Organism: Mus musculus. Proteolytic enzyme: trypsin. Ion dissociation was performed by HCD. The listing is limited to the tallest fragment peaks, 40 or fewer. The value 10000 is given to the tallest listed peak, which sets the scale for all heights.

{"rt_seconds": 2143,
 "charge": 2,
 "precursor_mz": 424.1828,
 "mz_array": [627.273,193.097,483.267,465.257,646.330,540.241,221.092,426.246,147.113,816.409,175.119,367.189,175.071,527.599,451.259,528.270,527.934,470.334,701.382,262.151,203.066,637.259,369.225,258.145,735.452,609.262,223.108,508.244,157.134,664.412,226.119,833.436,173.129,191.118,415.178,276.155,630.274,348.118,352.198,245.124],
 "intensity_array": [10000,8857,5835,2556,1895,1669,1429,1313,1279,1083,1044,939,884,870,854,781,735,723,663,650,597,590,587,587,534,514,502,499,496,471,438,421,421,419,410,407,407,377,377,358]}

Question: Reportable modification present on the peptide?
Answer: No modifications to list.

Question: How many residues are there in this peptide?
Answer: Length: 7 residues.

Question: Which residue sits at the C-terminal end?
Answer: Arginine, symbol R.

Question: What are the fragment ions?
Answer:
| m/z | ion |
|---|---|
| 175.119 | y1 |
| 262.151 | y2 |
| 540.241 | y4 |
| 627.273 | y5 |
| 221.092 | b2 |
| 245.124 | y2-NH3 |
| 609.262 | y5-H2O |
| 193.097 | a2 |
| 415.178 | precursor-H2O^2 |

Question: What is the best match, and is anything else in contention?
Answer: GYSDYSR
Reliability: 0.95
Other contenders: none found
Probable second peptide in the scan: DSYGGPPR (2+, m/z 424.70): b2 203.066, y3 369.225, y4 426.246, y5 483.267, y6 646.330